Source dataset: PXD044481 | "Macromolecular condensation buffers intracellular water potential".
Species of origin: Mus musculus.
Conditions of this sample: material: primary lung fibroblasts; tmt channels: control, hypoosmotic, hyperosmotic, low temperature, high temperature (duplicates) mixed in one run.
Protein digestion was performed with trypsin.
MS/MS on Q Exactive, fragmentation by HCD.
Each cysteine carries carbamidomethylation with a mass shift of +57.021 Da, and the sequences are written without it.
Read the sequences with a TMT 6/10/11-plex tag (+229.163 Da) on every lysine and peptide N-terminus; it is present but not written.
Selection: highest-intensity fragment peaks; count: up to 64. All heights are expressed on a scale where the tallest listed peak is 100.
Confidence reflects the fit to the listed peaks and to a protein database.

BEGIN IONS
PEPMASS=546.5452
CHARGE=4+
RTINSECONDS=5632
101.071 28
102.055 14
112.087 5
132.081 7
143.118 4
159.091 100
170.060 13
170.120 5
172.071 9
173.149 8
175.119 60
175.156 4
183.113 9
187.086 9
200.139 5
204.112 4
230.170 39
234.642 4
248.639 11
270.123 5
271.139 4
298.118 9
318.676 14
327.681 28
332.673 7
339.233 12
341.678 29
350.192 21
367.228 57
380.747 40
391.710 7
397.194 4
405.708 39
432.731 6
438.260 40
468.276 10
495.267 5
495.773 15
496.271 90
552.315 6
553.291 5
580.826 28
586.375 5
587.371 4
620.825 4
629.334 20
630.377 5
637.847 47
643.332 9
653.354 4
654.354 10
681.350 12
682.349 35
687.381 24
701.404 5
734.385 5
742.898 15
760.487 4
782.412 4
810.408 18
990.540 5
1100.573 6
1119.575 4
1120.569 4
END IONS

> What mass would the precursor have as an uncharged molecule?
Mass (neutral) 2182.152 Da, computed as (m/z − 1.00728) × 4.

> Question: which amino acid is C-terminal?
Residue: arginine (R).

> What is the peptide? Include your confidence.
HEWQVNGLDDIKDR, probability 99%

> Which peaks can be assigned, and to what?
101.07 -> Q immonium | 102.06 -> E immonium | 112.09 -> R-NH3 immonium | 159.09 -> W immonium | 172.07 -> internal-NG | 175.12 -> y1+ | 230.17 -> tag ion | 248.64 -> b2++ | 271.14 -> internal-VNG | 332.67 -> b3-H2O++ | 339.23 -> a1+ | 341.68 -> b3++ | 367.23 -> b1+ | 380.75 -> y4++ | 397.19 -> b4-NH3++ | 405.71 -> b4++ | 438.26 -> y5++ | 468.28 -> a2+ | 495.77 -> y6++ | 496.27 -> b2+ | 552.32 -> y7++ | 580.83 -> y8++ | 586.38 -> internal-DIK | 629.33 -> y9-NH3++ | 630.38 -> y3-NH3+ | 637.85 -> y9++ | 654.35 -> a3+ | 682.35 -> b3+ | 687.38 -> y10++ | 701.40 -> internal-DDIK | 742.90 -> y11-NH3++ | 760.49 -> y4+ | 782.41 -> a4+ | 810.41 -> b4+ | 990.54 -> y6+

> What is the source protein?
Cofilin-2 (Cfl2, P45591), residues 133 to 146.

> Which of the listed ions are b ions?
b1, b2, b3 and b4.